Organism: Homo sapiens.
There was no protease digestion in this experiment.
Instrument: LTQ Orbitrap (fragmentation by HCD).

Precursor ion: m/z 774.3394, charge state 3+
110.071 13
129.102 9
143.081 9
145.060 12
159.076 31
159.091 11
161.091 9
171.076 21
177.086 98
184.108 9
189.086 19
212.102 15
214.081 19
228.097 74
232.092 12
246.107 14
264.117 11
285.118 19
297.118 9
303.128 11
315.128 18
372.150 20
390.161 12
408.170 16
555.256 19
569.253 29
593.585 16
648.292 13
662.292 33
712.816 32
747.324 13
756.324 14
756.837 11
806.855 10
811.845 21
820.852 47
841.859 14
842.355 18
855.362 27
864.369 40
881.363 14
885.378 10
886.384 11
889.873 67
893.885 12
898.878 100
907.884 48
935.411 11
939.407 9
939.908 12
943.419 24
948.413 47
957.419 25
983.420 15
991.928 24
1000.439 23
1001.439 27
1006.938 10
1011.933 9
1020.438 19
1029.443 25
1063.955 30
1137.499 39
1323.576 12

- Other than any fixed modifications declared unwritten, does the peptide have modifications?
  No modification to report.

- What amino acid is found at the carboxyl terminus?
  G (glycine).

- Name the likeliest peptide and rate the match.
  NPGSSERGSAGHWTSESSVSGSTG - 99%

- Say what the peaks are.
  110.07 (immonium H); 145.06 (int GS); 159.08 (y(2)-H2O); 159.09 (immonium W); 161.09 (int TS-CO); 171.08 (int TS-H2O); 177.09 (y(2)); 184.11 (a(2)); 189.09 (int TS); 212.10 (b(2)); 214.08 (int GSS-H2O); 232.09 (int GSS); 246.11 (y(3)-H2O); 264.12 (y(3)); 303.13 (y(4)-H2O); 390.16 (y(5)-H2O); 408.17 (y(5)); 569.25 (b(12)²⁺); 662.29 (b(13)²⁺); 712.82 (b(14)²⁺); 747.32 (b(15)-H2O²⁺); 756.32 (b(15)²⁺); 811.85 (b(16)-H2O²⁺); 820.85 (b(16)²⁺); 855.36 (b(9)-NH3); 864.37 (b(17)²⁺); 898.88 (b(18)-H2O²⁺); 907.88 (b(18)²⁺); 939.91 (y(19)²⁺); 943.42 (b(10)); 948.41 (b(19)-H2O²⁺); 957.42 (b(19)²⁺); 983.42 (y(20)²⁺); 991.93 (b(20)-H2O²⁺); 1000.44 (b(11)); 1001.44 (b(11) isotope); 1020.44 (b(21)-H2O²⁺); 1029.44 (b(21)²⁺); 1063.96 (b(22)-H2O²⁺); 1137.50 (b(12)); 1323.58 (b(13))

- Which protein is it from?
  Fibrinogen alpha chain (FGA, P02671), residues 361 to 384.